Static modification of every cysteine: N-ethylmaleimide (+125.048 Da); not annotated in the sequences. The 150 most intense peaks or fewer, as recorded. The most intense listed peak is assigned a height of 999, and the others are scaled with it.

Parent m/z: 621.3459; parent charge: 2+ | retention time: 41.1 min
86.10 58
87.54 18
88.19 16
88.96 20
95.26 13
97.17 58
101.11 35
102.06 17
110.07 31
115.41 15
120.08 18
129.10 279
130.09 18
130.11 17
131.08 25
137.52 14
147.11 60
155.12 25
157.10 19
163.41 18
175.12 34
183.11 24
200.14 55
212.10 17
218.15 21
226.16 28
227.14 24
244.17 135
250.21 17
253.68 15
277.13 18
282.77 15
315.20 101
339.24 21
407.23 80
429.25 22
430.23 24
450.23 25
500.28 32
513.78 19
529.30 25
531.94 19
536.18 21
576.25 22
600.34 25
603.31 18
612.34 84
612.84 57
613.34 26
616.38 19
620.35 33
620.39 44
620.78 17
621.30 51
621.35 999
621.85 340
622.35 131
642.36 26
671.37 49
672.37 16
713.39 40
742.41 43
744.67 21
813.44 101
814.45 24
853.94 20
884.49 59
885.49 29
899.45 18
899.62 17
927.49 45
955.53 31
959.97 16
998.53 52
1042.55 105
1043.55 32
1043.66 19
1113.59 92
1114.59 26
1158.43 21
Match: KASAAAAAAVDAPK, 99%
Mods: none | Monoisotopic mass: 1240.6776 Da | Precursor error: -0.2 ppm | Cleavages seen: 13 of 13 | From protein: Eukaryotic translation initiation factor 3 subunit G-1 (eIF3g1, Q9W4X7) | Protein positions: 149-162 | Protein's organism: Drosophila melanogaster | Neutral mass: 1240.677 Da
Ion assignments:
147.11,y1
244.17,y2
315.20,y3
430.23,y4
529.30,y5
600.34,y6
671.37,y7
742.41,y8
813.44,y9
407.23,y9 2+
884.49,y10
955.53,y11
1042.55,y12
1113.59,y13
200.14,b2
429.25,b5
500.28,b6
642.36,b8
713.39,b9
927.49,b11
998.53,b12
129.10,y1-H2O
130.09,y1-NH3
226.16,y2-H2O
227.14,y2-NH3
183.11,b2-NH3
101.11,a1
612.34,prec-H2O 2+
621.35,prec 2+
130.11,y1-H2O isotope
612.84,prec-H2O 2+ isotope
613.34,prec-H2O 2+ 2nd isotope
621.85,prec 2+ isotope
622.35,prec 2+ 2nd isotope
672.37,y7 isotope
814.45,y9 isotope
885.49,y10 isotope
1043.55,y12 isotope
1114.59,y13 isotope

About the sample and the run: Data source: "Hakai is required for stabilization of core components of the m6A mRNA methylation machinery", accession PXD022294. The material is from Drosophila melanogaster. The sample: strain: S2R+; material: cells; genotype: control knockdown (lacZ dsRNA). The protease here was trypsin. MS instrument: Q Exactive Plus | fragmentation: HCD.